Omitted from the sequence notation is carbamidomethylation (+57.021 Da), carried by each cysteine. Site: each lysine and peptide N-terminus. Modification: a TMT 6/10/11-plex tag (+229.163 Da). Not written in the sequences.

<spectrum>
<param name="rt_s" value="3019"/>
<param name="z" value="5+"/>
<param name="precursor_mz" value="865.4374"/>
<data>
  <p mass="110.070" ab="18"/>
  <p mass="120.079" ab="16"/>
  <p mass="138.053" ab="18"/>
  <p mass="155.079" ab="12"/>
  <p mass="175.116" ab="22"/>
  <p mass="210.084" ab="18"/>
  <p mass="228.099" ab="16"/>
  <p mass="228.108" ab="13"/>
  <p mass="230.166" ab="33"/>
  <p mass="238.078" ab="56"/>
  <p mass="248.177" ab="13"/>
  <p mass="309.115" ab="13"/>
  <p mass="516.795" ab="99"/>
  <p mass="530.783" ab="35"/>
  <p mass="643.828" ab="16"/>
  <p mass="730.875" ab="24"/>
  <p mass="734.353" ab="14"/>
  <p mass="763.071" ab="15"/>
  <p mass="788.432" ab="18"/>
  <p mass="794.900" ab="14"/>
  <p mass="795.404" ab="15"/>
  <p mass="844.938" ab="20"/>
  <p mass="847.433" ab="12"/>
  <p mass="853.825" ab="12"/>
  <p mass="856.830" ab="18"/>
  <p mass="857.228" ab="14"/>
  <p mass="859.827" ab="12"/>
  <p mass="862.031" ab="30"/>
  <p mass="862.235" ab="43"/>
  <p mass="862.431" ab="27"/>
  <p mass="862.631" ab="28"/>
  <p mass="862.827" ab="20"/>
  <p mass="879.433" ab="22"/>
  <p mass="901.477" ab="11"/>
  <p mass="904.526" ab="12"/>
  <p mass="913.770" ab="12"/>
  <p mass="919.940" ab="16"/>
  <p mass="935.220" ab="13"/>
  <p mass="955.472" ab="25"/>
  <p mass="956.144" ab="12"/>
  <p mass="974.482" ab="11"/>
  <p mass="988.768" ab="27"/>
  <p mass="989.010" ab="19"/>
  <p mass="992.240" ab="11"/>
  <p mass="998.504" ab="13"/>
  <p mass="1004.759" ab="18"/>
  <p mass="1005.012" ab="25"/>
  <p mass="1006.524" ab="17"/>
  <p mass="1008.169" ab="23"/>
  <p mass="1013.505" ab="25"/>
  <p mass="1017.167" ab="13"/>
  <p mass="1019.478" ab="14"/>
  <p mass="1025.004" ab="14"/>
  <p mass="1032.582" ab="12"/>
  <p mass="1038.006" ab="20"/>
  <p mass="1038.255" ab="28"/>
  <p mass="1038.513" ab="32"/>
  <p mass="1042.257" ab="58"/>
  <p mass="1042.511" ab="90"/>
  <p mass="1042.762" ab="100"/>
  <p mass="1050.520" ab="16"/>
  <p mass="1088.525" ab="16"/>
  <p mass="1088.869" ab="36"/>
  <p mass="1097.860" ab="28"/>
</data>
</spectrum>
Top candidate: ENNFIGRPEGPGPGGEAERETVLVQGQQDGAVSKGER 90%
PTMs: only the fixed ones | Chemical formula: C177[13C]8H298N54[15N]2O63 | Calculated monoisotopic mass: 4322.2045 Da | Precursor error: -12.5 ppm | Intensity explained: 36% | Protein match: DNA-binding protein Rfx5 (Rfx5, Q9JL61) | Protein positions: 551-587 | Taxon: Mus musculus | Neutral mass: 4322.151 Da | Order taken from the database: E1-F4, G6-R7, P8-E9, G10-E18, R19-L23, G26-D29, G30-A31, V32-E36
Annotation: Imm-F = 120.079 | y1 = 175.116 | cleaved tag = 230.166 | y8²⁺ = 516.795 | b7²⁺ = 530.783 | b9²⁺ = 643.828 | y12²⁺ = 730.875 | b4 = 734.353 | y5-NH3 = 788.432 | y13²⁺ = 794.900 | y13²⁺ isotope = 795.404 | b5 = 847.433 | parent-NH3⁵⁺ = 862.031 | parent-NH3⁵⁺ isotope = 862.235 | parent-NH3⁵⁺ 2nd isotope = 862.431 | parent-NH3⁵⁺ 3rd isotope = 862.631 | b23³⁺ = 879.433 | y6 = 904.526 | b18²⁺ = 1019.478 | y8 = 1032.582 | b19-H2O²⁺ = 1088.525 | b29³⁺ = 1097.860

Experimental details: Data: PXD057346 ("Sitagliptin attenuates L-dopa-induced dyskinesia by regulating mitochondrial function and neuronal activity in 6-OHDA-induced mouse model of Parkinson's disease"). Source organism: Mus musculus. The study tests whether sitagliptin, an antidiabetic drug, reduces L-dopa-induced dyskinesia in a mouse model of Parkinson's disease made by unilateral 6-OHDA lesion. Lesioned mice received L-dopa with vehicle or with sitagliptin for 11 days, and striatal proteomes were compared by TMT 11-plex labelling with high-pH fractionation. Conditions of this sample: run type: fraction series; material: striatum; mixed conditions: vehicle + L-dopa and sitagliptin + L-dopa; fraction: fraction 07. Protease used: trypsin. Mass spectrometer Orbitrap Exploris 240, fragmentation HCD.